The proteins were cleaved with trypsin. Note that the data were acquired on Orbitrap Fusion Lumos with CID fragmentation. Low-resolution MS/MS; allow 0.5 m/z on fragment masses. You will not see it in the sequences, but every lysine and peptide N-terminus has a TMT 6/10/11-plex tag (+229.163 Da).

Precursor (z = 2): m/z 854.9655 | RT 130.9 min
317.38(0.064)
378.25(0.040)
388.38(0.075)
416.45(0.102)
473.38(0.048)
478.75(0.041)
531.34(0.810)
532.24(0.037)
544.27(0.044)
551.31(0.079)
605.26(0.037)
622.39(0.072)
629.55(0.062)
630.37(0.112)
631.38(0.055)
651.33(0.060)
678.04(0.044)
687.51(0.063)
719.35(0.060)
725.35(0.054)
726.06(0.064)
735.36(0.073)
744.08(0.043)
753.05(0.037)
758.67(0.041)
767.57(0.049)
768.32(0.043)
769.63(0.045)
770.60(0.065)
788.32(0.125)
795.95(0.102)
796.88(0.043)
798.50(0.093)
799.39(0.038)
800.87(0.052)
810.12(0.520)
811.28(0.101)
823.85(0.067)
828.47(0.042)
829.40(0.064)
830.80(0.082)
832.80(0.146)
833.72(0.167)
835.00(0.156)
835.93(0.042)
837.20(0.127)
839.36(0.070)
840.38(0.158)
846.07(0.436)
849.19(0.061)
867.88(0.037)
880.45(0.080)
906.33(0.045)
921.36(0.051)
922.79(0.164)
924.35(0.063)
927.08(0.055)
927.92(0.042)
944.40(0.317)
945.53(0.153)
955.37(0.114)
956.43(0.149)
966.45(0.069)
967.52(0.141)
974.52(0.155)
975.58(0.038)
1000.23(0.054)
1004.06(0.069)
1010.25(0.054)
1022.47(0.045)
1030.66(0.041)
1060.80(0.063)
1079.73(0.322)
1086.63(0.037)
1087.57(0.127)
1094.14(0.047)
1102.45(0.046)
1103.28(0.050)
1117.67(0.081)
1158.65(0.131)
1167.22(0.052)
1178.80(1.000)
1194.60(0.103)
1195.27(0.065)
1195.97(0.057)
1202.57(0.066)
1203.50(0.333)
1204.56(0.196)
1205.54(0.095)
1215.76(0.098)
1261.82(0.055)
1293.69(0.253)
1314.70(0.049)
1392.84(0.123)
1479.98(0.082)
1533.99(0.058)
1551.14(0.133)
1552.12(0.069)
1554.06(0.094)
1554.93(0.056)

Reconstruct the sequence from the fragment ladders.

Precursor neutral mass is 1707.916 Da (m/z 854.9655, charge state 2+).

y series, read from the C-terminus, beginning at water plus a proton (19.018):
y(n) 551.31: +532.29 = an unresolved gap
y(n) 622.39: +71.08 = A
y(n) 735.36: +112.97 = L/I
y(n) 1022.47: +287.11 = possibly M + R, or T + W (order not shown)
y(n) 1079.73: +57.26 = G
y(n) 1178.80: +99.07 = V
y(n) 1293.69: +114.89 = D
y(n) 1392.84: +99.15 = V
Last y -> MH+ (whole peptide): 316.08 = S with the terminal +229.16

Beginning at a proton (1.007), read the b ions from the N-terminus:
b1 317.38: +316.37 = S with the terminal +229.16
b2 416.45: +99.07 = V
b3 531.34: +114.89 = D
b4 630.37: +99.03 = V
b5 687.51: +57.14 = G
b6 788.32: +100.81 = T
b7 974.52: +186.20 = W
b8 1087.57: +113.05 = L/I
b9 1158.65: +71.08 = A
b10 1215.76: +57.11 = G
b11 1314.70: +98.94 = V
Last b ion to whole peptide (MH+, less water): 376.21 = an unresolved gap

These singly charged ions give only part of the sequence: SVDVGTWLAGV[gap 376.21]. Leu and Ile weigh the same, so both are written L.

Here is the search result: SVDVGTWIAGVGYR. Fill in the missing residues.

- GYR: calculated 376.186, observed 376.21
The whole peptide comes to 1707.915 Da, against 1707.916 measured.

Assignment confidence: 0.99
Peak identities: 317.38 b1; 378.25 y3-NH3; 388.38 a2; 416.45 b2; 531.34 b3; 532.24 b3 isotope; 551.31 y5; 605.26 y6-NH3; 622.39 y6; 630.37 b4; 631.38 b4 isotope; 687.51 b5; 735.36 y7; 770.60 b6-H2O; 788.32 b6; 846.07 p-H2O(2+); 956.43 b7-H2O; 974.52 b7; 975.58 b7 isotope; 1022.47 y9; 1079.73 y10; 1087.57 b8; 1158.65 b9; 1178.80 y11; 1215.76 b10; 1293.69 y12; 1314.70 b11; 1392.84 y13